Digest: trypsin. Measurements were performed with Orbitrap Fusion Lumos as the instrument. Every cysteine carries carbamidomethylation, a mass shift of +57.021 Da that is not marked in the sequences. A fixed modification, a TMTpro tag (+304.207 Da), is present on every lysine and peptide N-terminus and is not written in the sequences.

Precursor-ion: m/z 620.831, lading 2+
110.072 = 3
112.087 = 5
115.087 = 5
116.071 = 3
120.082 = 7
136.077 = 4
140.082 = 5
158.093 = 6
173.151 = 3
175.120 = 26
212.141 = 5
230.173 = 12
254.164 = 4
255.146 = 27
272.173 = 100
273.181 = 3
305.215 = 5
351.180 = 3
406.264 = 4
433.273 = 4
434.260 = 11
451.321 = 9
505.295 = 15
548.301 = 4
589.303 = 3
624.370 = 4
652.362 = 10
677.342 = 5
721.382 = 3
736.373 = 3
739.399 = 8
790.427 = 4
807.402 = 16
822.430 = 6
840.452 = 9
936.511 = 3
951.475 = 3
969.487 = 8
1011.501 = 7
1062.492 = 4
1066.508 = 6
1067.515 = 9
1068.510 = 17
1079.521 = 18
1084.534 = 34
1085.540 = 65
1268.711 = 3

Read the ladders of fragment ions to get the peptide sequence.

The uncharged mass of the precursor at m/z 620.831 (2+) is 1239.647 Da.

The y series is read from the C-terminus and starts from water plus a proton (19.018):
y1 175.120: +156.102 = R
y2 272.173: +97.053 = P
y? 589.303: +317.130 = a mass that would fit M + W
y? 736.373: +147.070 = F
y? 807.402: +71.029 = A
Gap between the last y ion and the whole peptide (MH+): 433.25 = E with the terminal +304.21

Stepping through the b ions from the N-terminus, beginning from a proton (1.007):
b1 434.260: +433.253 = E with the terminal +304.21
b2 505.295: +71.035 = A
b3 652.362: +147.067 = F
b4 739.399: +87.037 = S
b5 840.452: +101.053 = T
b6 969.487: +129.035 = E
Last b ion to whole peptide (MH+, less water): 253.16 = a mass that would fit P + R

The peptide matched here is EAFSTEPR; its mass is calculated as 1239.642 Da.

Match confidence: 99%
Fragment assignments: 112.087 = immonium R-NH3; 120.082 = immonium F; 158.093 = y1-NH3; 175.120 = y1; 254.164 = y2-H2O; 255.146 = y2-NH3; 272.173 = y2; 305.215 = cleaved tag; 406.264 = a1; 434.260 = b1; 505.295 = b2; 589.303 = y5; 624.370 = a3; 652.362 = b3; 721.382 = b4-H2O; 736.373 = y6; 739.399 = b4; 807.402 = y7; 822.430 = b5-H2O; 840.452 = b5; 951.475 = b6-H2O; 969.487 = b6